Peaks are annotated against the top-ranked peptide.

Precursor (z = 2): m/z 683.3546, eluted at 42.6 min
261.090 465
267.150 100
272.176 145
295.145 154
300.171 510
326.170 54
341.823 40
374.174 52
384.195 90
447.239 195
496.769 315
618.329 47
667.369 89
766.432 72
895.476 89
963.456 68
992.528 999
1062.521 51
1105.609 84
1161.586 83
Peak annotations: y6 667.369; y7 766.432; y8 895.476; y9 992.528; y10 1105.609; b2 261.090; b3 374.174; b8 963.456; b9 1062.521; b10 1161.586; int PEV 326.170
Proposed sequence: EMIPEVLEVVSV, carrying a sodium ion in place of a proton (+21.982 Da) at an undetermined site
Posterior probability: 90%
Source protein: NifU family protein (MXAN_6021, Q1CZL7); Location: 177-188; Protein's organism: Myxococcus xanthus; Observed mass: 1364.695 Da

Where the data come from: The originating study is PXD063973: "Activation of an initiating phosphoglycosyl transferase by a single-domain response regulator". The sample was taken from Myxococcus xanthus DK 1622. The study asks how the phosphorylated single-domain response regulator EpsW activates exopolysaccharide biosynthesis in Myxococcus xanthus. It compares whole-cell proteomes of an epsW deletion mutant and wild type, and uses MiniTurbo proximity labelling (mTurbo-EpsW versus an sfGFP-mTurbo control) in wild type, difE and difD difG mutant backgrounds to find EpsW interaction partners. Sample details: strain: DK1622 background; material: cells. The digesting enzyme was trypsin. Instrument = Orbitrap Exploris 480; fragmentation = HCD.